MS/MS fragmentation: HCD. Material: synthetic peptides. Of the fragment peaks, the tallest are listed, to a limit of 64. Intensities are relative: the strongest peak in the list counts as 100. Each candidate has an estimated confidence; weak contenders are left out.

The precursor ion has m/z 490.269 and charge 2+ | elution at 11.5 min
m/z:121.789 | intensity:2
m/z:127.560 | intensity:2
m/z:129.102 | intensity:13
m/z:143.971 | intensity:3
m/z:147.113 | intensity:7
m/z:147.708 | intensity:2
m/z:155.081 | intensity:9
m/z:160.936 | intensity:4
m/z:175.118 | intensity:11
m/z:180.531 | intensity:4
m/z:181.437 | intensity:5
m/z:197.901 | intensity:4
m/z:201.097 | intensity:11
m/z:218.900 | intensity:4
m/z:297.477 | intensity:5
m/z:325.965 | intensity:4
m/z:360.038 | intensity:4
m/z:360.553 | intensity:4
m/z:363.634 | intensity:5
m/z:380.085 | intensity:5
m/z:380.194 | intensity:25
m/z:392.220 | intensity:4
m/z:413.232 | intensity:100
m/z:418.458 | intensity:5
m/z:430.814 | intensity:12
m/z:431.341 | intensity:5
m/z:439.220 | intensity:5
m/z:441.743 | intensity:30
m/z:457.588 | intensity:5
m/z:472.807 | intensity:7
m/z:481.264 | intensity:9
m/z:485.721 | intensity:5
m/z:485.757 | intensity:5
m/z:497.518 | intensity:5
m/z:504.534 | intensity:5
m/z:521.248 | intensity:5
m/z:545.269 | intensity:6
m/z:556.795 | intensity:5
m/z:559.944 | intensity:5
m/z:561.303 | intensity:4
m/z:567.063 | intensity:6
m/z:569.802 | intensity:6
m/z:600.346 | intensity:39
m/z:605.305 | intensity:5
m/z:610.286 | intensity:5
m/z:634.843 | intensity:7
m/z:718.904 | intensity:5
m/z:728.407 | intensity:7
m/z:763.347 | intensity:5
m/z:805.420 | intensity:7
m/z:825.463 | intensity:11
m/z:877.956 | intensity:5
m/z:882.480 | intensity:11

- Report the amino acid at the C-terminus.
  Arginine, symbol R.

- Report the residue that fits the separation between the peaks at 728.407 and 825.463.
  It works out to 97.056, which fits proline (P) (residue mass 97.053).

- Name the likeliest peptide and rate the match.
  PGPGAPEAKR
Match confidence: 99%

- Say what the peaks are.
    155.081 b2
  175.118 y1
  380.194 b5
  413.232 y8²⁺
  441.743 y9²⁺
  481.264 parent-H2O²⁺
  600.346 y5
  728.407 y7
  805.420 b9
  825.463 y8
  882.480 y9

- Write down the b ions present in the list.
  b2, b5 and b9.

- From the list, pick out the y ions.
  y1, y5, y7, y8 and y9.